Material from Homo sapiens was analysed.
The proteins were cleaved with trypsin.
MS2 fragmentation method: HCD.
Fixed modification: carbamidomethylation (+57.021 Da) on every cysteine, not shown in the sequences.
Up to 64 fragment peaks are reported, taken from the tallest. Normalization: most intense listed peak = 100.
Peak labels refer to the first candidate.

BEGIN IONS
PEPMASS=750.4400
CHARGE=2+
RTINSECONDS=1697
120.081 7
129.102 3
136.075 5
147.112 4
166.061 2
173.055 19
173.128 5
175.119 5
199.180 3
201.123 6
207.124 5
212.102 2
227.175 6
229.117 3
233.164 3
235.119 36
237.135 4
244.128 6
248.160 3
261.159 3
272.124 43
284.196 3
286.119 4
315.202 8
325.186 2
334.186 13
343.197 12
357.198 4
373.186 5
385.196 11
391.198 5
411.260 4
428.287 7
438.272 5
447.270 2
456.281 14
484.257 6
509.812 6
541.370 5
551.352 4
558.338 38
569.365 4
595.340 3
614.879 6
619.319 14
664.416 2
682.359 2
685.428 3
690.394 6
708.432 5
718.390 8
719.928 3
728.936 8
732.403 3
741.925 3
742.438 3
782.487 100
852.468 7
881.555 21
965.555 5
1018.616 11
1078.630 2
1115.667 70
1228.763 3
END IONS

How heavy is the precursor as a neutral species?
1498.865 Da, from (m/z − 1.00728) × 2.

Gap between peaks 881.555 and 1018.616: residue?
Delta = 137.061; match: histidine (H) (residue mass 137.059).

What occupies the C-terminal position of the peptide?
R, that is, arginine.

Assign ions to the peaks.
175.12  y1 +R
685.43  y6
782.49  y7 +P
881.56  y8 +V
1018.62  y9 +H
509.81  y9^2
1115.67  y10 +P
558.34  y10^2
1228.76  y11 +L
614.88  y11^2
664.42  y12^2 +V
173.06  b1 +[Carbamyl]-E
272.12  b2 +V
619.32  b5 +LPH
718.39  b6 +V
244.13  a2
690.39  a6
741.93  precursor-NH3^2
207.12  internal PH-CO
235.12  internal PH
237.14  internal HV
334.19  internal PHV
447.27  internal VLPH

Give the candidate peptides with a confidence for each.
[Carbamyl]-EVLPHVPLGVIQR (0.99)